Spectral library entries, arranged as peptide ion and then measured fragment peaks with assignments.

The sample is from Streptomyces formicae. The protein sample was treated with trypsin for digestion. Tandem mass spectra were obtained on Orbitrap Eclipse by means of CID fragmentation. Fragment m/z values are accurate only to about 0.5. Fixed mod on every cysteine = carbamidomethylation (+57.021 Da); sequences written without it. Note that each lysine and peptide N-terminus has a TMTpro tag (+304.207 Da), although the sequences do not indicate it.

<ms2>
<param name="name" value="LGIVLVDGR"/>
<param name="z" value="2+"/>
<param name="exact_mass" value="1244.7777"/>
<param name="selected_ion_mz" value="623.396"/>
<moz>1014.7 602.1 232.1 610.7 451.3 596.0 1088.7 605.8 1091.7 828.5 1090.7 611.3 611.7 527.2 1085.6 614.4 652.5 588.4 709.4 800.5 1089.7 687.5 418.3 732.5 899.6 606.5 605.2 1015.7 709.9 762.4 602.8 797.9 847.4 1084.7 697.0 573.8 848.0 608.8 508.4 473.2 760.4 514.3 671.4 575.2 798.4 564.4 559.3 476.1 530.2 640.3 638.4 1087.7 1086.7 599.8 452.2 1016.7 697.3 408.8 552.4 405.3 659.4 570.2 554.8 609.4</moz>
<rel_int>100 88 41 30 29 26 24 22 21 19 18 17 17 16 16 16 16 16 15 14 14 13 13 13 12 12 11 11 11 10 10 9 9 9 9 9 9 9 9 9 9 8 8 8 8 8 7 7 7 7 6 6 6 6 6 6 6 5 5 5 5 5 5 5</rel_int>
<assignment>"b7" "" "y2" "" "" "" "" "" "" "y8" "" "" "" "" "" "prec-H2O++" "" "b3" "" "b5" "" "b4" "b1" "" "b6" "" "" "b7 isotope" "" "" "" "" "" "" "" "" "" "" "" "" "" "" "" "" "" "" "y5" "" "" "y6-H2O" "" "" "" "" "" "" "" "" "" "" "a4" "b3-H2O" "" ""</assignment>
</ms2>
Confidence: 99%

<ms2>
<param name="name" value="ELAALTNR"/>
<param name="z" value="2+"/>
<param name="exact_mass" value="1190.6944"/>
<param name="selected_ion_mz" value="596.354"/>
<moz>1031.5 1034.5 587.8 1035.6 1036.6 587.3 1030.6 1033.5 802.5 758.4 1037.6 434.3 574.3 1032.5 689.4 1017.6 962.5 903.5 547.3 578.3 645.3 579.3 618.4 575.5 373.2 561.1 568.2 1014.4 565.2 390.2 356.2 452.2 451.2 1060.5 569.9 443.3 1032.1 1035.0 887.3 960.6 401.8 1063.6 646.1 575.1 574.7 570.3 230.2 1062.6 566.4 999.7 959.5 885.6 538.3 588.3 539.8 687.9 1065.5 526.0 565.8 805.9 774.5 175.0 815.9 1038.5</moz>
<rel_int>100 63 41 39 37 36 33 30 29 27 22 21 19 19 18 16 14 13 13 9 9 9 8 7 7 7 7 6 6 5 5 5 5 5 5 5 4 4 4 4 4 3 3 3 3 3 3 3 3 3 3 3 3 3 3 3 3 3 2 2 2 2 2 2</rel_int>
<assignment>"" "" "prec-H2O++" "" "" "" "" "" "b5" "y7" "" "b1" "y5" "" "b4" "b7" "" "b6" "b2" "" "y6" "" "b3" "" "y3-NH3" "" "" "" "" "y3" "" "" "" "" "" "" "" "" "" "" "" "" "y6 isotope" "" "" "" "" "" "" "" "" "b6-H2O" "" "" "" "" "" "" "" "" "a5" "y1" "" ""</assignment>
</ms2>
Confidence: 99%

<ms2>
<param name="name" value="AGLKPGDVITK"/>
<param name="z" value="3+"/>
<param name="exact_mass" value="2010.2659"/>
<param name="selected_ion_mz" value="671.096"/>
<moz>645.2 929.0 928.5 624.9 624.4 929.5 489.9 926.5 764.5 928.0 1034.6 490.4 927.0 730.9 926.0 552.3 699.3 765.5 1033.6 451.3 927.5 892.0 640.8 781.4 641.4 662.3 713.4 625.5 646.3 714.4 730.4 920.0 615.4 614.3 699.9 665.4 659.7 662.8 854.7 621.8 892.5 376.2 891.5 925.5 656.9 731.3 659.2 618.6 578.3 553.3 733.5 818.4 618.9 942.5 890.1 823.5 584.8 818.9 1186.5 584.3 733.9 546.3 1035.6 772.3</moz>
<rel_int>100 53 31 30 30 30 21 17 16 15 12 12 11 11 10 10 9 9 9 9 8 8 7 7 7 7 6 6 5 5 5 5 5 5 4 4 4 4 4 4 3 3 3 3 3 3 3 3 3 3 3 3 3 3 3 2 2 2 2 2 2 2 2 2</rel_int>
<assignment>"" "" "" "" "b7++" "" "b4++" "" "y4" "" "" "" "" "b9++" "" "y2" "" "y4 isotope" "y7" "y1" "" "" "" "" "" "" "" "" "" "" "" "" "" "" "" "" "" "" "" "" "" "b1" "" "" "" "" "" "" "" "y2 isotope" "y8++" "y10++" "" "" "" "" "" "" "" "" "" "b3" "" ""</assignment>
</ms2>
Confidence: 99%

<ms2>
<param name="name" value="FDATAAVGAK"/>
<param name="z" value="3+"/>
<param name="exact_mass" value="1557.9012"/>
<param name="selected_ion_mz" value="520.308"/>
<moz>490.8 579.4 451.3 441.2 554.8 504.1 657.3 491.4 415.8 729.4 555.3 444.2 282.1 483.0 246.1 657.8 636.5 281.0 672.3 502.6 462.2 580.3 479.7 730.4 444.7 514.3 881.5 441.7 511.3 452.3 499.4 416.3 502.2 549.4 405.7 505.3 167.1 702.3 648.3 648.8 678.8 388.3 503.3 506.3 723.9 482.4 339.7 701.4 492.3 701.9 508.3 499.8 678.3 511.0 476.2 673.3 396.8 407.2 810.4 699.8 643.3 397.2 510.0 882.5</moz>
<rel_int>100 47 43 42 40 32 29 28 28 23 23 20 16 16 15 15 15 14 13 11 10 9 9 9 8 8 8 8 7 7 7 7 7 7 7 6 6 6 6 6 6 6 6 5 5 5 5 5 5 5 5 5 5 4 4 4 4 4 4 4 3 3 3 3</rel_int>
<assignment>"b7++" "y3" "y1" "b6++" "b9++ or y9++" "" "" "" "" "" "" "" "" "" "" "" "" "" "" "" "" "y3 isotope" "" "" "" "" "b6" "" "" "" "" "" "" "" "" "" "" "" "" "" "" "" "" "" "" "" "" "" "" "" "" "" "" "" "" "" "" "" "b5" "" "" "" "" "b6 isotope"</assignment>
</ms2>
Confidence: 98%

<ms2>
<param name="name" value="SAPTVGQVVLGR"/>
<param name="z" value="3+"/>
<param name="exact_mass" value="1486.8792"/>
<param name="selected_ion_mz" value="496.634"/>
<moz>522.8 444.3 628.9 572.3 371.7 232.1 345.3 523.3 728.5 543.3 629.4 409.3 473.2 484.9 380.7 572.8 464.2 513.8 671.4 661.4 445.3 364.7 463.3 760.4 372.2 357.6 447.3 729.5 482.8 414.2 473.7 544.3 657.4 643.4 514.4 490.6 817.5 563.3 487.7 522.3 619.9 409.8 336.2 563.7 464.8 381.2 508.8 331.2 327.2 711.4 488.1 346.2 620.3 400.2 285.1 513.2 322.2 233.1 945.5 483.3 186.0 414.8 371.2 672.4</moz>
<rel_int>100 94 81 66 43 43 36 34 33 29 29 28 28 28 24 24 22 18 14 14 13 12 11 10 10 10 10 9 9 9 7 7 7 7 6 6 5 5 5 5 5 5 5 4 4 4 4 4 4 3 3 3 3 3 3 3 3 3 3 3 3 3 3 2</rel_int>
<assignment>"b8++" "y4" "b10++" "b9++" "" "y2" "y3" "" "y7" "y5" "" "b6++" "b7++" "" "b5++" "" "b7-H2O++" "" "y6" "b4" "" "y7++" "b2" "b5" "" "" "" "y7 isotope" "" "y8++" "" "y5 isotope" "b11++" "b4-H2O" "" "" "b6" "" "" "" "b10-H2O++" "" "y6++" "" "" "" "" "" "" "" "" "" "" "b6-H2O++" "" "y10++" "" "" "b7" "" "" "" "" "y6 isotope"</assignment>
</ms2>
Confidence: 99%